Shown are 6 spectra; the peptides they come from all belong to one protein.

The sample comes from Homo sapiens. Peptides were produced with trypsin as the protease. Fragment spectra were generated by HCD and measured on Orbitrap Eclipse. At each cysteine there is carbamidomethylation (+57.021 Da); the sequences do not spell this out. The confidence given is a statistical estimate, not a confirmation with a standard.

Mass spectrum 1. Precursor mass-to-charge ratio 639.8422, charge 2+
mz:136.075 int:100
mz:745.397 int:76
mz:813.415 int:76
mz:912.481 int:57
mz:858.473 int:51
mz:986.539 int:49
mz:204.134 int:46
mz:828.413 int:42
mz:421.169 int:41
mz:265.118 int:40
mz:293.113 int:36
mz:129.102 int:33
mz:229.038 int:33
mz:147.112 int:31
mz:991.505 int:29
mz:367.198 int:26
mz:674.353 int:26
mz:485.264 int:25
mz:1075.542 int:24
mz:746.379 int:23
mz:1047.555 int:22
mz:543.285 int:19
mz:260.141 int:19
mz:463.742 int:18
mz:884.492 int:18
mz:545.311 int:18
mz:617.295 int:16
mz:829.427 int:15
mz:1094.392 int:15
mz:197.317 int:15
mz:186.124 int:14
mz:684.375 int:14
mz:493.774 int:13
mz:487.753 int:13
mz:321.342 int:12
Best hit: RQITANEVYGK, high
Peak identities:
136.075,Imm-Y
813.415,b7
912.481,b8
204.134,y2
129.102,y1-18
147.112,y1
367.198,y3
1075.542,b9
1047.555,a9
884.492,a8
186.124,y2-18
684.375,b6

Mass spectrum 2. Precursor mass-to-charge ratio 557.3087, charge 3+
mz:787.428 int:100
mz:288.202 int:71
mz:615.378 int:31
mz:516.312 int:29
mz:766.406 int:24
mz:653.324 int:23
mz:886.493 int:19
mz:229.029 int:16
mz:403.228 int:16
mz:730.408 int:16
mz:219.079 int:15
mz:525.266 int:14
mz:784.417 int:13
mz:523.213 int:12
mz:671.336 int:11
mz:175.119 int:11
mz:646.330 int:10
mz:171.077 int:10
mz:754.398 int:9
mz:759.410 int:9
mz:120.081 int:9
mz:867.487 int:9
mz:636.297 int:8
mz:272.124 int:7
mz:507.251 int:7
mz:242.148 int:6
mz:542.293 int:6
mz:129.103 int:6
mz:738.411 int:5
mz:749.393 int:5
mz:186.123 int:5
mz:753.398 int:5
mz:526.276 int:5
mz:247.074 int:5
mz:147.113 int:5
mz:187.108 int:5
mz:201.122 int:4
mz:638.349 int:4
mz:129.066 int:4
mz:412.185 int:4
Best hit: EDGKLQLVGDVIDLR, high
Peak identities:
787.428,y7
288.202,y2
615.378,y5
516.312,y4
766.406,b7-18
653.324,b6-18
886.493,y8
403.228,y3
730.408,y6
525.266,b5-18
784.417,b7
671.336,b6
175.119,y1
272.124,internal VGD
242.148,internal LQ
186.123,internal GK
412.185,b4-18

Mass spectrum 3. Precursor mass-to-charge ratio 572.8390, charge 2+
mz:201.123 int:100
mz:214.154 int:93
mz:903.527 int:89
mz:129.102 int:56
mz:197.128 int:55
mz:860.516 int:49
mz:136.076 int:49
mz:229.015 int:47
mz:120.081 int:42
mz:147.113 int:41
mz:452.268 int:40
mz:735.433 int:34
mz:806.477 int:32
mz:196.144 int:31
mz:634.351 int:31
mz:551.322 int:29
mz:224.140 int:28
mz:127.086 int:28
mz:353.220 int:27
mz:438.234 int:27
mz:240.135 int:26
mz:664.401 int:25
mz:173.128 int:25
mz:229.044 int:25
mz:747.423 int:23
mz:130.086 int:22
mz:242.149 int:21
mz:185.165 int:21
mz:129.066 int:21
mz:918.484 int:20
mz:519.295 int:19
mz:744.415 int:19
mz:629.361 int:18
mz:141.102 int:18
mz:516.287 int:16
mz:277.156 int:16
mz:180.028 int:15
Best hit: QLPAAILYQK, high
Peak identities:
214.154,a2
903.527,y8
129.102,y1-18
136.076,Imm-Y
147.113,y1
452.268,y8^2
735.433,y6
806.477,y7
551.322,y4
224.140,b2-18
353.220,internal LPAA
438.234,y3
240.135,internal PAA
664.401,y5
130.086,y1-17
242.149,b2
629.361,internal PAAILY
277.156,internal LY

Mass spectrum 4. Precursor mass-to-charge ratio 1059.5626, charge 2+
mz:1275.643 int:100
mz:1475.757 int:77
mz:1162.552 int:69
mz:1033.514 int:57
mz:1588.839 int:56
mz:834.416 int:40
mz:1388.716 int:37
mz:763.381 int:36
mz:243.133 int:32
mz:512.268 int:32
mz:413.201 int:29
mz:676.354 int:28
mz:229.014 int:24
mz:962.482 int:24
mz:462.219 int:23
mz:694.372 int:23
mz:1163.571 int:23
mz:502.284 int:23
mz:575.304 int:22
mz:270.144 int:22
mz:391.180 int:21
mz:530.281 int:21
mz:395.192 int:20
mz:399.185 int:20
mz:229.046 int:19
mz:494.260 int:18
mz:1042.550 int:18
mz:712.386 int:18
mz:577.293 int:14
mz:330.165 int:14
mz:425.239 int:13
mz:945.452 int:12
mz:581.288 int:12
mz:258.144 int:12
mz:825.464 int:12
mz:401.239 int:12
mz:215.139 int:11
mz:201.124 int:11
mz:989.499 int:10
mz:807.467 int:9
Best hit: LESTVLSILEAQASTLADEK, high
Peak identities:
1275.643,y12
1475.757,y14
1162.552,y11
1033.514,y10
1588.839,y15
834.416,y8
1388.716,y13
763.381,y7
243.133,b2
512.268,b5-18
413.201,b4-18
676.354,y6
962.482,y9
462.219,y4
502.284,a5
575.304,y5
391.180,y3
530.281,b5
712.386,b7-18
330.165,b3
945.452,y9-17
258.144,y2-18
825.464,b8-18
401.239,internal STVL
215.139,a2
201.124,internal TV

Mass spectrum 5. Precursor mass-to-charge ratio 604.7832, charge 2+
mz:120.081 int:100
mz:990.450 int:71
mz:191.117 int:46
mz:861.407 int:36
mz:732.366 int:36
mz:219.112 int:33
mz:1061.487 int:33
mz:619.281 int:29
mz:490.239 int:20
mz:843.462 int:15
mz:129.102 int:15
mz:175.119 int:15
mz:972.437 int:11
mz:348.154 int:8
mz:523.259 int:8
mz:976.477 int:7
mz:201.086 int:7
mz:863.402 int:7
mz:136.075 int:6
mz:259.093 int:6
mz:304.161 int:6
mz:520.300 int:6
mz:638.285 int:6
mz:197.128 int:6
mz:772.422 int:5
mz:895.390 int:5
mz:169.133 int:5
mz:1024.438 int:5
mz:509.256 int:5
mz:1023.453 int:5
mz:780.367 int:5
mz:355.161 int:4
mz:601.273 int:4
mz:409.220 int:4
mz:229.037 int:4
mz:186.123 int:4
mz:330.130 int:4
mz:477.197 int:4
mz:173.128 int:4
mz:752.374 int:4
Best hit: FAEELEWER, high
Peak identities:
120.081,Imm-F
990.450,y7
191.117,a2
861.407,y6
732.366,y5
219.112,b2
1061.487,y8
619.281,y4
490.239,y3
175.119,y1
972.437,y7-18
348.154,b3
201.086,internal AE
259.093,internal EE
304.161,y2
601.273,y4-18
330.130,internal AEE
477.197,b4
Likely interfering peptide: QLFHPEQLITGKEDAANNYAR/4 at m/z 604.56, with y3 409.220, y4 523.259, b6 752.374, y9 1023.453

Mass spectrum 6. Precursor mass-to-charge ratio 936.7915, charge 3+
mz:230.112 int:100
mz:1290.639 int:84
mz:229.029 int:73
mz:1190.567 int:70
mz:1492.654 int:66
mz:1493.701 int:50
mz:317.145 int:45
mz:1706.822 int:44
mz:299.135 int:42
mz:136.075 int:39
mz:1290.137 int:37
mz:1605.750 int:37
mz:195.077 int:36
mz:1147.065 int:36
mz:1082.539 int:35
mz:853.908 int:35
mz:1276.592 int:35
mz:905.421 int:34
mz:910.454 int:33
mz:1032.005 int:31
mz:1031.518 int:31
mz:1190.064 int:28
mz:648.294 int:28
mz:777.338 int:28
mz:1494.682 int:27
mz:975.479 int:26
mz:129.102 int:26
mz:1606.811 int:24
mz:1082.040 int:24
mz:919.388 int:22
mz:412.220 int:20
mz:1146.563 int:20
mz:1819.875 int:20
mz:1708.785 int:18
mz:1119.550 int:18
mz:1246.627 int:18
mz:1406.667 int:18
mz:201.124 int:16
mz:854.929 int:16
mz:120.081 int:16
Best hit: TQSLSETLEITISEEEIKESQEER, high
Peak identities:
230.112,b2
1290.639,y22^2 13C
1190.567,y20^2 13C
1492.654,y12
317.145,b3
1706.822,y14
299.135,b3-18
1290.137,y22^2
1605.750,y13
1147.065,y19^2 13C
1082.539,y18^2 13C
853.908,y14^2
1276.592,y10
905.421,y7
910.454,y15^2
1031.518,y17^2
1190.064,y20^2
648.294,y5
777.338,y6
1082.040,y18^2
412.220,b4-18
1146.563,y19^2
1819.875,y15
1246.627,y21^2
201.124,internal SL

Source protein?
Protein piccolo (PCLO, Q9Y6V0).